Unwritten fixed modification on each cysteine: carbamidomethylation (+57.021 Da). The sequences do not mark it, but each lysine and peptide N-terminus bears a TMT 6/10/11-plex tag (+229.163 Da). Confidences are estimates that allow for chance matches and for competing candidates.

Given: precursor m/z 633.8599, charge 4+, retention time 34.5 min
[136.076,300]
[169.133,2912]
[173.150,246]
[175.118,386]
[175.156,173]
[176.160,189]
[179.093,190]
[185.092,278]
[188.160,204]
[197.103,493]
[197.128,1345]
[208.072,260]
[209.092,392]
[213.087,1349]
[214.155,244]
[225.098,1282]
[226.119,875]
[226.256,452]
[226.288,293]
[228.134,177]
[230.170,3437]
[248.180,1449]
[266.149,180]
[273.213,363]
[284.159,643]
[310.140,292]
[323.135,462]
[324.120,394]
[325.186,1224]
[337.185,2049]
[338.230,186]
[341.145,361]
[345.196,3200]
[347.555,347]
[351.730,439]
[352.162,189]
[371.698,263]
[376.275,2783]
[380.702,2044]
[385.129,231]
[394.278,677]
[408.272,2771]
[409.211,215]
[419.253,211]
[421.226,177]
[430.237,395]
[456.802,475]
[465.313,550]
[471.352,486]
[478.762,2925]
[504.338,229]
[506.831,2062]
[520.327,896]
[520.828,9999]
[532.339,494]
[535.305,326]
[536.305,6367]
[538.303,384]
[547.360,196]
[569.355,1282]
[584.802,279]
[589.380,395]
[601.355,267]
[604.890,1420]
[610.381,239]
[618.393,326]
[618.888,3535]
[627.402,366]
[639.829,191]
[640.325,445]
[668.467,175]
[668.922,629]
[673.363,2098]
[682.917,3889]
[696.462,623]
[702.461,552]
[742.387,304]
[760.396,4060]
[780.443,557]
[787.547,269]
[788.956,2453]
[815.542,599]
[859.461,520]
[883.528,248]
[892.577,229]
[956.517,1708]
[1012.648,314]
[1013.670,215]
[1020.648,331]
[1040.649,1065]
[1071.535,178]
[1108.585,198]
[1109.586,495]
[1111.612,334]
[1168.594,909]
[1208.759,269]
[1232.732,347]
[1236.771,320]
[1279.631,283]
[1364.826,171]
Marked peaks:
y1 +K: 376.275
y2 +C: 536.305
y3 +H: 673.363
y3++: 337.185
y4 +S: 760.396
y4++: 380.702
y5 +V: 859.461
y5++: 430.237
y6 +P: 956.517
y6++: 478.762
y7 +D: 1071.535
y8 +P: 1168.594
y8++: 584.802
b1 +D: 345.196
b2++ +K: 351.730
b3 +L: 815.542
b3++: 408.272
b4++ +P: 456.802
b5 +Q: 1040.649
b5++: 520.828
b6++ +P: 569.355
b7 +V: 1236.771
b7++: 618.888
b8 +Q: 1364.826
b8++: 682.917
b10++ +PD: 788.956
y4-H2O: 742.387
y4-H2O++: 371.698
y5-H2O++: 421.226
y9-NH3: 1279.631
y9-H2O++: 639.829
b10-NH3++: 780.443
a3: 787.547
a5: 1012.648
internal-PV-CO: 169.133
internal-PD-CO: 185.092
internal-SH-CO: 197.103
internal-PV: 197.128
internal-PD: 213.087
internal-SH: 225.098
internal-PQ: 226.119
internal-VQ: 228.134
internal-PVS-H2O: 266.149
internal-PVS: 284.159
internal-PDP: 310.140
internal-QPV: 325.186
internal-QPD: 341.145
internal-SHC: 385.129
internal-KL: 471.352
internal-KLPQ: 696.462
tag ion: 230.170
Suggested sequence: DKLPQPVQPDPVSHCK - near certain
Calculated monoisotopic mass: 2531.4139 Da | Matched intensity: 79% | Bond coverage: 15 of 15 | Protein: Integrin beta-1 (ITGB1, P05556) | Protein positions: 677-692 | Organism: Homo sapiens | Observed mass: 2531.410 Da

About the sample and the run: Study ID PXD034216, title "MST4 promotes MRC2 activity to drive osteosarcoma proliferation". The sample was prepared from Homo sapiens. The sample: strain: SaOS-2; material: osteosarcoma cells; tmt mix: MST4 overexpression and empty vector control, three replicates each. Proteins were proteolysed with trypsin. Tandem mass spectra were obtained on Orbitrap Fusion by means of HCD fragmentation.